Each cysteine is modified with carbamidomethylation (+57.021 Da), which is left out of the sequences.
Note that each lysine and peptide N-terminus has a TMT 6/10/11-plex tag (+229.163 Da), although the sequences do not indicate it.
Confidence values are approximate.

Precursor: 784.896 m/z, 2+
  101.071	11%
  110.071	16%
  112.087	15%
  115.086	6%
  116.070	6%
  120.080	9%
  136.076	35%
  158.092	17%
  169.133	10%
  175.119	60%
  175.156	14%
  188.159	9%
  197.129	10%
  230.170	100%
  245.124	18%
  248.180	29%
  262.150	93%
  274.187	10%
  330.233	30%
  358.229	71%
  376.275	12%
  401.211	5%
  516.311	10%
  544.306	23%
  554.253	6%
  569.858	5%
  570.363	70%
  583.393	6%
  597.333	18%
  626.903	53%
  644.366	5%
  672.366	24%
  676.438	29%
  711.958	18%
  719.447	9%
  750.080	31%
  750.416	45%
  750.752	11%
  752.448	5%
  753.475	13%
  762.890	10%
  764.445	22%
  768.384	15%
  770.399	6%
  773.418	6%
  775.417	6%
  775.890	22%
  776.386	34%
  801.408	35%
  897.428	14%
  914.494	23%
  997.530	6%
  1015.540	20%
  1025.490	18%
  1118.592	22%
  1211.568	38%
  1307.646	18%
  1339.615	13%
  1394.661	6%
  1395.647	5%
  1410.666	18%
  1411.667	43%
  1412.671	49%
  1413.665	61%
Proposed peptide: QWQELTYESR - 99%
Intensity explained: 52%; Backbone bonds with an ion: 8 of 9; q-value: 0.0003; Neutral mass: 1567.777 Da
Peak identities:
imm. Q 101.071
imm. R-NH3 112.087
imm. Y 136.076
y1-NH3 158.092
y1 175.119
whole tag 230.170
y2-NH3 245.124
y2 262.150
a1 330.233
b1 358.229
a2 516.311
b2 544.306
y4 554.253
a3 644.366
b3 672.366
y6 768.384
a4 773.418
prec-H2O++ 775.890
prec-NH3++ 776.386
b4 801.408
y7 897.428
b5 914.494
b6-H2O 997.530
b6 1015.540
y8 1025.490
y9 1211.568
b8 1307.646

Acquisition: Source organism: Qipengyuania flava. The proteins had been digested by trypsin. Fragmentation by HCD; spectra measured on Q Exactive Plus.